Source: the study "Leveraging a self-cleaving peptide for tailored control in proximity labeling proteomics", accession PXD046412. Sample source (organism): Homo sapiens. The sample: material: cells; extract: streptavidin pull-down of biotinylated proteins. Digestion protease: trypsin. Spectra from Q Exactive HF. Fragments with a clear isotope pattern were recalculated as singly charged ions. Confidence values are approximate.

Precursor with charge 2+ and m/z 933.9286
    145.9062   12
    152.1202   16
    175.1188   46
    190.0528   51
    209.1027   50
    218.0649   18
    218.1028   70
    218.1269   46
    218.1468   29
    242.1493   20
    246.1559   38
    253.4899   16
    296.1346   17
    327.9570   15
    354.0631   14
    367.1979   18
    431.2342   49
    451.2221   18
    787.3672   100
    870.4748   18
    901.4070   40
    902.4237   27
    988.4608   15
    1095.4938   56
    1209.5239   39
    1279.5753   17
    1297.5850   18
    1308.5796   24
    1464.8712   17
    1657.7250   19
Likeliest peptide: [Acetyl]-M[Oxidation]LQQVNGHNPGSDGQAR
ID confidence: 99%
Competing matches: none in contention
Modified residues: acetylation on the N-terminus and oxidation on M1
Chemical formula: C74H119N27O28S
Calculated monoisotopic mass: 1865.8439 Da
Error: -0.6 ppm
Matched intensity: 49%
Cleavages seen: 8 of 16
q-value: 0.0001
Protein: Unconventional myosin-XIX (MYO19, Q96H55)
Organism: Homo sapiens
Identified fragments: [(787.3672, "y8"), (1095.4938, "y11"), (190.0528, "b1"), (431.2342, "y4"), (175.1188, "y1"), (901.4070, "y9"), (1209.5239, "y12"), (246.1559, "y2"), (242.1493, "int. LQ"), (367.1979, "b3-CH4SO")]